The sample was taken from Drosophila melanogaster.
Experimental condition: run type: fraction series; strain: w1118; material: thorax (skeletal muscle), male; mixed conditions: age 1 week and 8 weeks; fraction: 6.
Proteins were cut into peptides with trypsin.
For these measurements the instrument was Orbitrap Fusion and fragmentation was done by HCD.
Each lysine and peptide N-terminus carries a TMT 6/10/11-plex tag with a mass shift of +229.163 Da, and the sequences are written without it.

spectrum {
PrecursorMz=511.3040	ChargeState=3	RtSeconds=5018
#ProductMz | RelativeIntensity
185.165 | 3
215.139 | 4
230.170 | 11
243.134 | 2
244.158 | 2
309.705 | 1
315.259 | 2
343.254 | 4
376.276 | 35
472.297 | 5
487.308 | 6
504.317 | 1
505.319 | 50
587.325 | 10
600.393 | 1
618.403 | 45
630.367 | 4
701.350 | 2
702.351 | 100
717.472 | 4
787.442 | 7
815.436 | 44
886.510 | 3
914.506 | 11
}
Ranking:
* LEDDLVLEK, probability 99%
Formula: C63[13C]8H120N12[15N]2O22; Monoisotopic mass: 1530.8911 Da; Precursor mass error: -0.6 ppm; Backbone bonds with an ion: 8 of 8; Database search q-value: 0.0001; Source protein: Tropomyosin-1, isoforms 9A/A/B (Tm1, P06754); Residues: 310-318; Taxon: Drosophila melanogaster
Peak assignments: 215.139 internal-LE-CO; 230.170 intact tag; 243.134 internal-LE; 244.158 y2-H2O^2+; 309.705 y3^2+; 315.259 a1; 343.254 b1; 376.276 y1; 472.297 b2; 487.308 y2-H2O; 505.319 y2; 587.325 b3; 600.393 y3-H2O; 618.403 y3; 702.351 b4; 717.472 y4; 787.442 a5; 815.436 b5; 886.510 a6; 914.506 b6